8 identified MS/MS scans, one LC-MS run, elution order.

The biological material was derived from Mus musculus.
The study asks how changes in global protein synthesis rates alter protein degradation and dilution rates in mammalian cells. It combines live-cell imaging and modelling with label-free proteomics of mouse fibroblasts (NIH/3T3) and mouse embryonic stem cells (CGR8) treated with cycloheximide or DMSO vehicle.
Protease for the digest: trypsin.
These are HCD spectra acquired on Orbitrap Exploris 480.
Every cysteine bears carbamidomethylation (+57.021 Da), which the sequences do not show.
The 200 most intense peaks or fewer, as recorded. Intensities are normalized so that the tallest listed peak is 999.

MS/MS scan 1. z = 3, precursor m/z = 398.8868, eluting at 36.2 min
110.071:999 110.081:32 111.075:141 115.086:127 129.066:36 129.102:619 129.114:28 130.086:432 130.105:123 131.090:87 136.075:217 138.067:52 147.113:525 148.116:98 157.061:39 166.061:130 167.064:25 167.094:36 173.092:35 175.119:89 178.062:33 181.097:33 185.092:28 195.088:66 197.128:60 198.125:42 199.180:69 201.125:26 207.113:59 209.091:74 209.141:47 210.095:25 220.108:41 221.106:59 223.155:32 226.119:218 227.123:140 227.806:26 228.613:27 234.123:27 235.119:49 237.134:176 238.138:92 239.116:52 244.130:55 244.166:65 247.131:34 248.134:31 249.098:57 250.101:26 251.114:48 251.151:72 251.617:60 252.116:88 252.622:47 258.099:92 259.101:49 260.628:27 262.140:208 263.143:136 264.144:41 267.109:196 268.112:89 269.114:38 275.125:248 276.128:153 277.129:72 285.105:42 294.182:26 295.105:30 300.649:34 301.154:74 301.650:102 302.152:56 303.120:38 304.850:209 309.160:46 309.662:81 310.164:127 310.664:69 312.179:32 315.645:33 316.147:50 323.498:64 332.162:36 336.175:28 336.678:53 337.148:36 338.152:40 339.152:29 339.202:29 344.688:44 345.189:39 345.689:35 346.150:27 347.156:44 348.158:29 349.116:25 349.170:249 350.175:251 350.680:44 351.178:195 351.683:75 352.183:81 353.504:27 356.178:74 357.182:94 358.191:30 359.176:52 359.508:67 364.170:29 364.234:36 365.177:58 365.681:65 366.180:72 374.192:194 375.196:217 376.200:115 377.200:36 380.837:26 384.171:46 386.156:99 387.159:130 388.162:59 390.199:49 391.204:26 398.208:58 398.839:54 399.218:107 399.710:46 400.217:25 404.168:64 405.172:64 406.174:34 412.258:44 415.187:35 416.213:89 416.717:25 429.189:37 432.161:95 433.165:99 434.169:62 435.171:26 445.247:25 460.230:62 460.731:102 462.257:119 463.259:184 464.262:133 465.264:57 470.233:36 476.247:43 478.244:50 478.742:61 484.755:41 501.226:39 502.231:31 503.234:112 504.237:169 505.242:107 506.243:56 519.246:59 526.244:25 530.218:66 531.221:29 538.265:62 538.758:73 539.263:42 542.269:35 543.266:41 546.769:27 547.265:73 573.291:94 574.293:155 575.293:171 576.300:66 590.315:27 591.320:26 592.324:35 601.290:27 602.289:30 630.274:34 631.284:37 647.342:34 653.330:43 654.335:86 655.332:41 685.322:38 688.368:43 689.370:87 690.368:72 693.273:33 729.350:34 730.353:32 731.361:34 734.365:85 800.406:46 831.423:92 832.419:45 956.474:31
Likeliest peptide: LLHPSKEGADK
Match confidence: very high
Bond coverage: 9 of 10; Protein's organism: Mus musculus
What each peak is: 110.071: imm H, 111.075: imm H+i, 129.102: y1-H2O, 130.086: y1-NH3, 130.105: y1-H2O+i, 131.090: y1-NH3+i, 147.113: y1, 148.116: y1+i, 167.094: y3²⁺, 199.180: a2, 244.130: y2-H2O, 251.114: y5-H2O²⁺, 262.140: y2, 316.147: y3-NH3, 323.498: y9³⁺, 359.176: y7-NH3²⁺, 364.234: b3, 390.199: y4, 391.204: y4+i, 416.213: y8²⁺, 416.717: y8²⁺+i, 501.226: y5-H2O, 519.246: y5, 647.342: y6, 734.365: y7, 831.423: y8, 832.419: y8+i

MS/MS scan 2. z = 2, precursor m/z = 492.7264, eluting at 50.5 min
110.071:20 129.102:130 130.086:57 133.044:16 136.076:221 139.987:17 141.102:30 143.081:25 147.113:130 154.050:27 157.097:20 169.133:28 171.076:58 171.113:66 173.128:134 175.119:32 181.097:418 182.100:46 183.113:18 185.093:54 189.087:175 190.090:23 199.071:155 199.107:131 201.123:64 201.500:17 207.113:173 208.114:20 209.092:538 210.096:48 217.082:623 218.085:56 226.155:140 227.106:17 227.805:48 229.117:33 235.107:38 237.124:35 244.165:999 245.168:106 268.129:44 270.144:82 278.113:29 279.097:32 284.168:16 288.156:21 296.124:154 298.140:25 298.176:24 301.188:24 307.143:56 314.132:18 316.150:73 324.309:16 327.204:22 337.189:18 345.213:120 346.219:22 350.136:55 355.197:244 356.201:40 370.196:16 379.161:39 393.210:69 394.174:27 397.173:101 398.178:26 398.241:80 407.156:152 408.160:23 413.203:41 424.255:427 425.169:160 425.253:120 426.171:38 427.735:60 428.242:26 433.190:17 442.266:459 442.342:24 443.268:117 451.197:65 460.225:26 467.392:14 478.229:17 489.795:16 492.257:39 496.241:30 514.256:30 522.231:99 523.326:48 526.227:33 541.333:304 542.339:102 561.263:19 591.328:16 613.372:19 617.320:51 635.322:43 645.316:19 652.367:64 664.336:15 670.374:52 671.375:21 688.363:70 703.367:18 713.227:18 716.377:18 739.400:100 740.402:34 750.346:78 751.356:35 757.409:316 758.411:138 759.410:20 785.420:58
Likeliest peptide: AYDLAGSCK
Match confidence: high
Bond coverage: 7 of 8; Protein's organism: Mus musculus
What each peak is: 129.102: y1-H2O, 130.086: y1-NH3, 133.044: imm C(cam), 136.076: imm Y, 147.113: y1, 207.113: a2, 208.114: a2+i, 235.107: b2, 307.143: y2, 350.136: b3, 394.174: y3, 433.190: y4-H2O, 451.197: y4, 522.231: y5, 617.320: y6-H2O, 635.322: y6, 750.346: y7, 751.356: y7+i
Probable co-eluting peptide: EPSEVPTPK [z=2] - 244.165: y2, 314.132: b3, 345.213: y3, 442.266: y4, 541.333: y5, 670.374: y6, 757.409: y7

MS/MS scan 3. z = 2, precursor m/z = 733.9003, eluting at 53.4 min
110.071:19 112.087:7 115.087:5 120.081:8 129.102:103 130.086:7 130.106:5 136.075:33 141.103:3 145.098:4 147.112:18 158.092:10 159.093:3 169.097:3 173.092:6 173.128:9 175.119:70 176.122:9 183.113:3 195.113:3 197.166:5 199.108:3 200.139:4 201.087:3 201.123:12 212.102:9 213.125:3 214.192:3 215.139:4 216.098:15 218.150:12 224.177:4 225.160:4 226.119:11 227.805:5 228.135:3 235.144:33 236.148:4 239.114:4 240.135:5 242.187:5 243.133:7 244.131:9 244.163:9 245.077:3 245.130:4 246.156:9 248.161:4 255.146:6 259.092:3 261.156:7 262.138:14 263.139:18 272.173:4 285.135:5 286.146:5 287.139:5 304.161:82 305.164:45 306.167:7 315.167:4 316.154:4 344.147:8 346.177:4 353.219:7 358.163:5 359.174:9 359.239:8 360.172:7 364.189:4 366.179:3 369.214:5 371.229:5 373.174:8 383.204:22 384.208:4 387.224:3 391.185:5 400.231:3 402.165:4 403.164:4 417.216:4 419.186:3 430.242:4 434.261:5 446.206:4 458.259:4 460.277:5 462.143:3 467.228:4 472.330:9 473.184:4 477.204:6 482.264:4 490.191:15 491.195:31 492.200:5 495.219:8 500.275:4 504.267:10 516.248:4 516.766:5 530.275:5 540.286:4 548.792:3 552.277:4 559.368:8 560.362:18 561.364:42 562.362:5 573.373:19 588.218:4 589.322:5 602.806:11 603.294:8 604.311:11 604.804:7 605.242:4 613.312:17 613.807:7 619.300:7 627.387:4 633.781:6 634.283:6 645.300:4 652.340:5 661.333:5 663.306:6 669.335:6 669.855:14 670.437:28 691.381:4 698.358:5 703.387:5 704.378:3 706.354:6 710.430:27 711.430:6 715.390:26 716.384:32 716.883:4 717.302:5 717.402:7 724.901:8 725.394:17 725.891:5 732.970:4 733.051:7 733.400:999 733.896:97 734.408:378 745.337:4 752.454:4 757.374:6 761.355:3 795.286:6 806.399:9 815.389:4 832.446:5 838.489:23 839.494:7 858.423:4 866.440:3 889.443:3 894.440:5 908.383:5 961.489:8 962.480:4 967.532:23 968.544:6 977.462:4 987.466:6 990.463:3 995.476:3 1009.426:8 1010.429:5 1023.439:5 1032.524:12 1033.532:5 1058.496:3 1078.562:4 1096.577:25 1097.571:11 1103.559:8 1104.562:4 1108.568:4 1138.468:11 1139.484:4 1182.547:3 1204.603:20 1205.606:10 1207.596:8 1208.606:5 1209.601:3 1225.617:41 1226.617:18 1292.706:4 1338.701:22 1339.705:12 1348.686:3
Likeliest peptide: KLEEEQHTLLAR
Match confidence: very high
Bond coverage: 11 of 11; Protein's organism: Mus musculus
What each peak is: 110.071: imm H, 112.087: imm R-NH3, 158.092: y1-NH3, 175.119: y1, 176.122: y1+i, 214.192: a2, 224.177: b2-H2O, 225.160: b2-NH3, 242.187: b2, 246.156: y2, 353.219: b3-H2O, 359.239: y3, 371.229: b3, 482.264: b4-H2O, 500.275: b4, 548.792: y9²⁺, 573.373: y5, 604.311: y10-H2O²⁺, 604.804: y10-NH3²⁺, 613.312: y10²⁺, 669.855: y11²⁺, 710.430: y6, 711.430: y6+i, 724.901: p-H2O²⁺, 725.394: p-NH3²⁺, 725.891: p-NH3²⁺+i, 757.374: b6, 838.489: y7, 839.494: y7+i, 866.440: a7, 894.440: b7, 967.532: y8, 968.544: y8+i, 977.462: b8-H2O, 995.476: b8, 1078.562: y9-H2O, 1096.577: y9, 1097.571: y9+i, 1108.568: b9, 1207.596: y10-H2O, 1208.606: y10-H2O+i, 1209.601: y10-H2O+2i, 1225.617: y10, 1226.617: y10+i, 1338.701: y11, 1339.705: y11+i

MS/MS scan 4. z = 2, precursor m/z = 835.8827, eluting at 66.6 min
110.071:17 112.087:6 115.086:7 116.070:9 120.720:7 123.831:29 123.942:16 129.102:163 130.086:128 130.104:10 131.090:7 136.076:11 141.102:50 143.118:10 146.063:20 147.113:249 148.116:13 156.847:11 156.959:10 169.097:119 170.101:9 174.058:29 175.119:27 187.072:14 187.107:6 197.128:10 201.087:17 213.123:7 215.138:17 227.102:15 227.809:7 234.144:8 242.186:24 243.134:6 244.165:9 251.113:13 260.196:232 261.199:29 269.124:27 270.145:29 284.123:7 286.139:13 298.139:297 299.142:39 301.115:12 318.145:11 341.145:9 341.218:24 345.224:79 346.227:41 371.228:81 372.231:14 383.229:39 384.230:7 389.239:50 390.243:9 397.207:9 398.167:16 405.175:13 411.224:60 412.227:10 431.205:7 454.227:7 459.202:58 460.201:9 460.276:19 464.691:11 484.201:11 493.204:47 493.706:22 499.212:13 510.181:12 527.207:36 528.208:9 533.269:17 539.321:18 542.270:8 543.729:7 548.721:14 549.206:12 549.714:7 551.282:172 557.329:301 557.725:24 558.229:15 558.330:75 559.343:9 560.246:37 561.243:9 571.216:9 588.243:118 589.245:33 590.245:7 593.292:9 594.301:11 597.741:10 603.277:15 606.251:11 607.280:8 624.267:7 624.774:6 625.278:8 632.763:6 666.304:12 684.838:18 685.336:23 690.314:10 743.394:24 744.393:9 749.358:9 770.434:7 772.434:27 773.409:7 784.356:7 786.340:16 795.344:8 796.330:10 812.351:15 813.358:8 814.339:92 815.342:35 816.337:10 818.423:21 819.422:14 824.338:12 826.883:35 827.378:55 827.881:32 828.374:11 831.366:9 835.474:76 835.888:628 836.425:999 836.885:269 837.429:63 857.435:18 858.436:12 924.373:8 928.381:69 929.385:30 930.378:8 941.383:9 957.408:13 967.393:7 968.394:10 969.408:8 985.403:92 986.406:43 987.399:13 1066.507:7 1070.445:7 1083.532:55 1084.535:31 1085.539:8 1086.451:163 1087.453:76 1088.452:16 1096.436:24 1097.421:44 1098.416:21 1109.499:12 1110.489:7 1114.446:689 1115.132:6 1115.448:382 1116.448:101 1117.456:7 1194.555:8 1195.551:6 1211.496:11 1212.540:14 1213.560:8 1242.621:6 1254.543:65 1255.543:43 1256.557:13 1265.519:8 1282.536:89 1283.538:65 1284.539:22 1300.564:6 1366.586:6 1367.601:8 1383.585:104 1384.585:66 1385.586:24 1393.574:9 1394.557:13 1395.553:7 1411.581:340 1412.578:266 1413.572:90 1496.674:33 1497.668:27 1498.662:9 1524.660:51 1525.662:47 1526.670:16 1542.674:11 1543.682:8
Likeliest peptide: (ac)-MEREPENGEPAEIK
Match confidence: high
Bond coverage: 12 of 13; Protein's organism: Mus musculus
What each peak is: 112.087: imm R-NH3, 129.102: y1-H2O, 130.086: y1-NH3, 130.104: y1-H2O+i, 131.090: y1-NH3+i, 141.102: int. PA-CO, 146.063: a1, 147.113: y1, 148.116: y1+i, 169.097: int. PA, 170.101: int. PA+i, 174.058: b1, 187.072: int. GE, 201.087: int. AE, 215.138: int. EI-CO, 227.102: int. EP, 242.186: y2-H2O, 243.134: int. EI, 260.196: y2, 261.199: y2+i, 284.123: int. GEP, 298.139: int. EPA, 299.142: int. EPA+i, 301.115: int. ENG, 341.145: int. PEN, 371.228: y3-H2O, 372.231: y3-H2O+i, 389.239: y3, 390.243: y3+i, 398.167: int. PENG, 411.224: int. PAEI, 412.227: int. PAEI+i, 431.205: a3, 459.202: b3, 460.201: b3+i, 460.276: y4, 464.691: b7²⁺, 484.201: b8-H2O²⁺, 493.204: b8²⁺, 493.706: b8²⁺+i, 527.207: int. PENGE, 528.208: int. PENGE+i, 539.321: y5-H2O, 542.270: y10²⁺, 548.721: b9-H2O²⁺, 557.329: y5, 557.725: b9²⁺, 558.229: b9²⁺+i, 558.330: y5+i, 560.246: a4, 571.216: b4-NH3, 588.243: b4, 589.245: b4+i, 590.245: b4+2i, 597.741: b10-NH3²⁺, 606.251: b10²⁺, 632.763: b11-H2O²⁺, 684.838: y12²⁺, 685.336: y12²⁺+i, 743.394: y7, 744.393: y7+i, 749.358: y13²⁺, 786.340: a6, 796.330: b6-H2O, 814.339: b6, 815.342: b6+i, 826.883: p-H2O²⁺, 827.378: p-NH3²⁺, 827.881: p-NH3²⁺+i, 835.888: p²⁺, 857.435: y8, 858.436: y8+i, 928.381: b7, 929.385: b7+i, 957.408: a8, 967.393: b8-H2O, 985.403: b8, 986.406: b8+i, 1066.507: y10-NH3, 1083.532: y10, 1084.535: y10+i, 1085.539: y10+2i, 1086.451: a9, 1087.453: a9+i, 1088.452: a9+2i, 1096.436: b9-H2O, 1097.421: b9-NH3, 1098.416: b9-NH3+i, 1114.446: b9, 1115.448: b9+i, 1116.448: b9+2i, 1117.456: b9+3i, 1194.555: y11-H2O, 1195.551: y11-H2O+i, 1211.496: b10, 1254.543: a11, 1255.543: a11+i, 1256.557: a11+2i, 1265.519: b11-NH3, 1282.536: b11, 1283.538: b11+i, 1284.539: b11+2i, 1383.585: a12, 1384.585: a12+i, 1385.586: a12+2i, 1393.574: b12-H2O, 1394.557: b12-NH3, 1395.553: b12-NH3+i, 1411.581: b12, 1412.578: b12+i, 1413.572: b12+2i, 1496.674: a13, 1497.668: a13+i, 1498.662: a13+2i, 1524.660: b13, 1525.662: b13+i, 1526.670: b13+2i

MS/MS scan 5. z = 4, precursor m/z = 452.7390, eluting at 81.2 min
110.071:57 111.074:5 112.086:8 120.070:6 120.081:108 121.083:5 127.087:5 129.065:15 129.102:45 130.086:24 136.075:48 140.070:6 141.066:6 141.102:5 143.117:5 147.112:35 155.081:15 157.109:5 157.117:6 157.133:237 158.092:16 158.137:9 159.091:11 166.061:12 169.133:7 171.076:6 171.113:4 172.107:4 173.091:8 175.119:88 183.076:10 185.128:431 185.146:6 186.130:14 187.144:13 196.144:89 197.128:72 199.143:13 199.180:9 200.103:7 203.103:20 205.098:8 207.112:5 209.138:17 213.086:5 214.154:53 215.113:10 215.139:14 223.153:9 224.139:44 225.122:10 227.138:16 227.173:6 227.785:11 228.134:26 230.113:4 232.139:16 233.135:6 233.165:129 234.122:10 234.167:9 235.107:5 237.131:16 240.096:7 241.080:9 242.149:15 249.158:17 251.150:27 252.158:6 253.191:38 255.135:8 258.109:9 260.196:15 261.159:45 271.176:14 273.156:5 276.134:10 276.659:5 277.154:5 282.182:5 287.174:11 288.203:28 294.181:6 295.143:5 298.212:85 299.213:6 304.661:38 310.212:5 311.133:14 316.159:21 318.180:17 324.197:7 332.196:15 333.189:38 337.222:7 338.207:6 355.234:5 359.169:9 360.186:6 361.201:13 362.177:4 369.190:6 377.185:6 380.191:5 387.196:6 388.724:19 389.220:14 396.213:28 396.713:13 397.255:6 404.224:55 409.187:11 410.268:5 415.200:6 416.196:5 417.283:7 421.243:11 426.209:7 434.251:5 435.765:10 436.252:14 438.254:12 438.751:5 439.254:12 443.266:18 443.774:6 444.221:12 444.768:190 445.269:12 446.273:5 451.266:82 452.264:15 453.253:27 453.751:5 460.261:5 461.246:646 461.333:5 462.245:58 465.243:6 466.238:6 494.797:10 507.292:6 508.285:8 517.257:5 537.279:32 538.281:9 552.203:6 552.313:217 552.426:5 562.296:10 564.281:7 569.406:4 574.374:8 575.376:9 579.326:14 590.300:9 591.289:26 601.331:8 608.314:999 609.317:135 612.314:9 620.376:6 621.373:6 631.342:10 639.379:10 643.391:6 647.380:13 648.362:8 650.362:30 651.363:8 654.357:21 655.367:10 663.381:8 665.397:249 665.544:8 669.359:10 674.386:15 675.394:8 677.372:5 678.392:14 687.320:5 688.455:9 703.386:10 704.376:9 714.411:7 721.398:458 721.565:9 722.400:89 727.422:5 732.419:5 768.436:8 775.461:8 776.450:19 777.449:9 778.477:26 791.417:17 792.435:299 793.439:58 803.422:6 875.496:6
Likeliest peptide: EAQEQAYLVHIEHLK
Match confidence: high
Bond coverage: 7 of 14; Protein's organism: Mus musculus
What each peak is: 110.071: imm H, 111.074: imm H+i, 129.102: y1-H2O, 130.086: y1-NH3, 136.075: imm Y, 147.112: y1, 173.091: a2, 183.076: b2-H2O, 255.135: y4-NH3²⁺, 260.196: y2, 311.133: b3-H2O, 388.724: y6²⁺, 397.255: y3, 438.254: y7²⁺, 438.751: y7²⁺+i, 494.797: y8²⁺, 508.285: y4-H2O, 621.373: y5-H2O, 639.379: y5, 776.450: y6, 777.449: y6+i, 875.496: y7
Probable co-eluting peptide: IAIFGATGR [z=2] - 175.119: y1, 185.128: b2, 232.139: y2, 298.212: b3, 333.189: y3, 404.224: y4, 461.246: y5, 608.314: y6, 674.386: b7, 721.398: y7, 792.435: y8

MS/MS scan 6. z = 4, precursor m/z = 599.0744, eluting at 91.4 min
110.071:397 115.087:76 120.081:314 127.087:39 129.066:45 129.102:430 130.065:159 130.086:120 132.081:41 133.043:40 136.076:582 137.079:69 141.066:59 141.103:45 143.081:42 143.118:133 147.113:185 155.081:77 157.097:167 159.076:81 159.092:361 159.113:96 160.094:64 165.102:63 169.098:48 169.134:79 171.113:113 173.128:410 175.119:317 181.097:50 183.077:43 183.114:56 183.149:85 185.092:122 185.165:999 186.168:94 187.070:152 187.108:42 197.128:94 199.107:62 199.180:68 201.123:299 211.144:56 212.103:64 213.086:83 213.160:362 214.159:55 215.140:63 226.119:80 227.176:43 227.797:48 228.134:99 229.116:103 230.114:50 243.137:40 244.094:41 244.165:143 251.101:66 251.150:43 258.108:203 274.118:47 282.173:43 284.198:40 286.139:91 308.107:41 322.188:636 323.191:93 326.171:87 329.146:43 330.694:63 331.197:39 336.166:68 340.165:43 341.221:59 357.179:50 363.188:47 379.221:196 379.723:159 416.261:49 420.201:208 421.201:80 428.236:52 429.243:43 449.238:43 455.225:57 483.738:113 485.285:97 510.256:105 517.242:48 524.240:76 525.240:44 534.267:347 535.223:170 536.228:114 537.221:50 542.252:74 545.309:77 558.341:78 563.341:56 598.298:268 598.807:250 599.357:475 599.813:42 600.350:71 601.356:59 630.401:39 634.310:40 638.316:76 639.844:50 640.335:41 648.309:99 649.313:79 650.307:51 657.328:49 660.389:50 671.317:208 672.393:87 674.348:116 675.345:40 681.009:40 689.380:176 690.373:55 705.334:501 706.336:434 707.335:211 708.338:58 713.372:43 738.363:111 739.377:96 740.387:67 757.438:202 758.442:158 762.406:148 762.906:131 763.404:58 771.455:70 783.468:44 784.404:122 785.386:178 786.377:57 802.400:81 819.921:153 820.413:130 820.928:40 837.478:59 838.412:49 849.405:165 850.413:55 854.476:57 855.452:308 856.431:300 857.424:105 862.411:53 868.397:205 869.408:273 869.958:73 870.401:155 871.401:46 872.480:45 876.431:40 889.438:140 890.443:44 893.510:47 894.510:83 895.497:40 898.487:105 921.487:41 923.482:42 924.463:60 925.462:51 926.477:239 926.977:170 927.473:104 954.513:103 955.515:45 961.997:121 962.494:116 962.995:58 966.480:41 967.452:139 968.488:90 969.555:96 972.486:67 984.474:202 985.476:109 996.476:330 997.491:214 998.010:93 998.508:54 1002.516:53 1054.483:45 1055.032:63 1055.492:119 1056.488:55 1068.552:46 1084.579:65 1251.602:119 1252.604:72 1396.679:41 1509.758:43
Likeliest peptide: QKVPAQQLQEAGILSQEELQR
Match confidence: high
Bond coverage: 8 of 20; Protein's organism: Mus musculus
What each peak is: 120.081: b2-H2O²⁺, 175.119: y1, 416.261: y3, 545.309: y4, 639.844: b12²⁺, 657.328: y5-NH3, 674.348: y5, 675.345: y5+i, 785.386: y6-NH3, 802.400: y6, 889.438: y7, 890.443: y7+i, 926.477: y16-H2O²⁺, 926.977: y16-H2O²⁺+i, 927.473: y16-H2O²⁺+2i, 961.997: y17-H2O²⁺, 962.494: y17-H2O²⁺+i, 962.995: y17-H2O²⁺+2i, 1002.516: y8
Probable co-eluting peptide: SPDNKPVWYGLDMNR [z=3] - 185.092: b2, 420.201: y3, 705.334: y6, 868.397: y7, 924.463: b8, 1054.483: y8

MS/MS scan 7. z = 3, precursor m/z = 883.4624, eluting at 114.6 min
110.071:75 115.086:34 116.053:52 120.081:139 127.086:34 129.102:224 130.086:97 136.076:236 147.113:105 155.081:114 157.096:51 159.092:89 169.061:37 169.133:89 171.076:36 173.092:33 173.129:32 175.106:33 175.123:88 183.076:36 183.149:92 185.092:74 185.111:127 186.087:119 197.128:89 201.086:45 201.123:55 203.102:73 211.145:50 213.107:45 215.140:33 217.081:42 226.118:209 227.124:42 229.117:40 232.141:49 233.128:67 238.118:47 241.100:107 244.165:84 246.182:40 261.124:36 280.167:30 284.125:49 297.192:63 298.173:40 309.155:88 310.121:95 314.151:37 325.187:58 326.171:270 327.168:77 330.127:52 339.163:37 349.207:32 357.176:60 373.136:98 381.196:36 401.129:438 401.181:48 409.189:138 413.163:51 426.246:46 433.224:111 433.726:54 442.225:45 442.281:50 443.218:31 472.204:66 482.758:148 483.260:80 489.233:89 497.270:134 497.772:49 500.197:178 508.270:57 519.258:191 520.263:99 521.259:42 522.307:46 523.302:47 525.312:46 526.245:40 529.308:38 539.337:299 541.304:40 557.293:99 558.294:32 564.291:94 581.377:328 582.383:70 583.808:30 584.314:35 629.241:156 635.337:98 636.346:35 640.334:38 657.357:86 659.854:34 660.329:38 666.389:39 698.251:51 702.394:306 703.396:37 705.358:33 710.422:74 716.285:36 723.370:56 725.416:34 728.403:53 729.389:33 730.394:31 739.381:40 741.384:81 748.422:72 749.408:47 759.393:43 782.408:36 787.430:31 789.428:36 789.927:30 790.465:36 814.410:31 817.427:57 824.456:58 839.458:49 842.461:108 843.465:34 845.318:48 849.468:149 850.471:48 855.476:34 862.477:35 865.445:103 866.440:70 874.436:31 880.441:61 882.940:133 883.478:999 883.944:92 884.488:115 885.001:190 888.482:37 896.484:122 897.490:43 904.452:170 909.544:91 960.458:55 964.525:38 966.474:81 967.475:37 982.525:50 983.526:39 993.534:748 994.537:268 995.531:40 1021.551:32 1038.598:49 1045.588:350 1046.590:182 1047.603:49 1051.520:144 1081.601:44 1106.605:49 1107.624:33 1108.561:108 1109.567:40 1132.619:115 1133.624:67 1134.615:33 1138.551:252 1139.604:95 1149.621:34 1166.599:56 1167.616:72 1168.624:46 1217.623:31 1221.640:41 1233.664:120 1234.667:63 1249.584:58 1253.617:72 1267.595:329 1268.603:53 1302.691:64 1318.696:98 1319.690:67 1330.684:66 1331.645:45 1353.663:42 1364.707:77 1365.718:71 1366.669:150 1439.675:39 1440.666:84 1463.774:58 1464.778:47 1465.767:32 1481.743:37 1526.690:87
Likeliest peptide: EAELTGKLPVEYPLDPGEEPPIVR
Match confidence: high
Bond coverage: 13 of 23; Protein's organism: Mus musculus
What each peak is: 136.076: imm Y, 173.092: a2, 183.076: b2-H2O, 201.086: b2, 284.125: int. PGE, 326.171: int. PVE, 330.127: b3, 413.163: int. PGEE, 443.218: b4, 489.233: int. PVEY, 497.270: y9²⁺, 497.772: y9²⁺+i, 526.245: b5-H2O, 581.377: y5, 582.383: y5+i, 584.314: b11²⁺, 659.854: y12²⁺, 705.358: b13-H2O²⁺, 710.422: y6, 741.384: y13²⁺, 824.456: b8-H2O, 839.458: y7, 842.461: b8, 843.465: b8+i, 896.484: y8, 897.490: y8+i, 993.534: y9, 994.537: y9+i, 1021.551: b10-NH3, 1108.561: y10, 1109.567: y10+i, 1149.621: b11-H2O, 1167.616: b11, 1168.624: b11+i, 1221.640: y11, 1302.691: a12, 1318.696: y12, 1319.690: y12+i, 1330.684: b12, 1481.743: y13

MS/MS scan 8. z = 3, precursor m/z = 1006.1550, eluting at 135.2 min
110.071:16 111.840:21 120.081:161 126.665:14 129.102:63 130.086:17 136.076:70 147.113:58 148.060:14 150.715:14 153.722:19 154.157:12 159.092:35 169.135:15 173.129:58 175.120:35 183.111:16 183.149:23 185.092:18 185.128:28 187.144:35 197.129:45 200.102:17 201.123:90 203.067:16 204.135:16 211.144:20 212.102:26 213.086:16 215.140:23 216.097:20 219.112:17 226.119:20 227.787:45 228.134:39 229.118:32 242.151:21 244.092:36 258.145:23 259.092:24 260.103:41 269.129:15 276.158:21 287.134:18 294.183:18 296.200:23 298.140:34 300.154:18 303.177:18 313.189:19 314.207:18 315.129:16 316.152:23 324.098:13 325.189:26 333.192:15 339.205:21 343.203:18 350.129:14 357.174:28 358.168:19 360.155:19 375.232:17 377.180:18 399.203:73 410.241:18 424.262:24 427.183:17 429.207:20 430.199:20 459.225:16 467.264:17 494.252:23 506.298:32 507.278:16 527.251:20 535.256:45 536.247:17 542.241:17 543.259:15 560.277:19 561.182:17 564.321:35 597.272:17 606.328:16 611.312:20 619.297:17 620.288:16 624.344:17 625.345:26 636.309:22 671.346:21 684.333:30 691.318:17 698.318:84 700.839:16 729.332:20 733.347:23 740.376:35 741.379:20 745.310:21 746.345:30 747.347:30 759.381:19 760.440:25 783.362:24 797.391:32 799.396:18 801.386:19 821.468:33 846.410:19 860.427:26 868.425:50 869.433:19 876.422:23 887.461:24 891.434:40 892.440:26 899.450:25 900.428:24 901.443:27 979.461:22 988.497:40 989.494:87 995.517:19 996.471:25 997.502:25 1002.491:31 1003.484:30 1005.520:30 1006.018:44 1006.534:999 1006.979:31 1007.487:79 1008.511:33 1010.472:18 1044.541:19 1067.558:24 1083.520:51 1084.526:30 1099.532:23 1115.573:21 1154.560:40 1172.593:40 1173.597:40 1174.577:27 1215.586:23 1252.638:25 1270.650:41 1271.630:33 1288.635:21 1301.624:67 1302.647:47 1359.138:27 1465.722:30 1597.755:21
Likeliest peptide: AGLTVNDIDIFEINEAFASQAVYCVEK
Match confidence: very high
Bond coverage: 15 of 26
What each peak is: 120.081: imm F, 129.102: y1-H2O, 130.086: y1-NH3, 136.076: imm Y, 147.113: y1, 242.151: b3, 258.145: y2-H2O, 276.158: y2, 287.134: int. ASQ, 296.200: int. LTV-H2O, 314.207: int. LTV, 315.129: int. NEA, 325.189: b4-H2O, 343.203: b4, 377.180: int. AFAS, 399.203: y6²⁺, 424.262: b5-H2O, 535.256: y4, 671.346: b7, 698.318: y5, 797.391: y6, 868.425: y7, 869.433: y7+i, 899.450: b9, 979.461: y8-NH3, 995.517: b10-NH3, 996.471: y8, 1083.520: y9, 1084.526: y9+i, 1154.560: y10, 1270.650: b12-H2O, 1271.630: b12-NH3, 1288.635: b12, 1301.624: y11, 1597.755: y14-H2O